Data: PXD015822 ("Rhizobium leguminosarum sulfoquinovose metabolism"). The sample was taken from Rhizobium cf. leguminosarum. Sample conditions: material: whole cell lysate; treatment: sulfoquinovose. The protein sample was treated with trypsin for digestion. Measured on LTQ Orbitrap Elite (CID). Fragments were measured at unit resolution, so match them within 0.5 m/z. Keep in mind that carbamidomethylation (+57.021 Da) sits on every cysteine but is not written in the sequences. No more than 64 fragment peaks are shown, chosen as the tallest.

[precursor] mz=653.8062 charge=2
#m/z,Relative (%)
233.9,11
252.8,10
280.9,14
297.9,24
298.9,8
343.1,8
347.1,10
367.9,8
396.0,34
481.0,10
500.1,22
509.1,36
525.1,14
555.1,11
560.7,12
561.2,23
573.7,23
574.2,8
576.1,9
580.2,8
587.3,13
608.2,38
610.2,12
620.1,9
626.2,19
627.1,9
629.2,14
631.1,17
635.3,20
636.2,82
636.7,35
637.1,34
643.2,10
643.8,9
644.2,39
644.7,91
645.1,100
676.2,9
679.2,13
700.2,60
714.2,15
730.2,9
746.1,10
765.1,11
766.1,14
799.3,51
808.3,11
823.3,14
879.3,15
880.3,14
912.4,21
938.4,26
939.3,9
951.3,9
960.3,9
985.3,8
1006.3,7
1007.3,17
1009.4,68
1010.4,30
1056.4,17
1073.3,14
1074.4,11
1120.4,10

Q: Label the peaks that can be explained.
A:
- y2 +SK, 233.9
- y3 +L, 347.1
- y5 +TL, 561.2
- y6 +D, 676.2
- y7 +F, 823.3
- y8 +D, 938.4
- y9 +A, 1009.4
- y10++ +H, 573.7
- b2 +CH, 297.9
- b5 +ADF, 631.1
- b6 +D, 746.1
- b8 +TL, 960.3
- b9 +L, 1073.3
- precursor-H2O++, 645.1
- y8 isotope, 939.3
- y9 isotope, 1010.4
- b9 isotope, 1074.4

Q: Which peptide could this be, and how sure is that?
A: CHADFDTLLSK
Certainty: confident

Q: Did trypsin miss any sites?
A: Missed sites: 0.

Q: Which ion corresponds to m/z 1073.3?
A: The peak at m/z 1073.3 is assigned to b9, which represents the first 9 residues (CHADFDTLL), charge 1+.

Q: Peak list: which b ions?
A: b2, b5, b6, b8 and b9.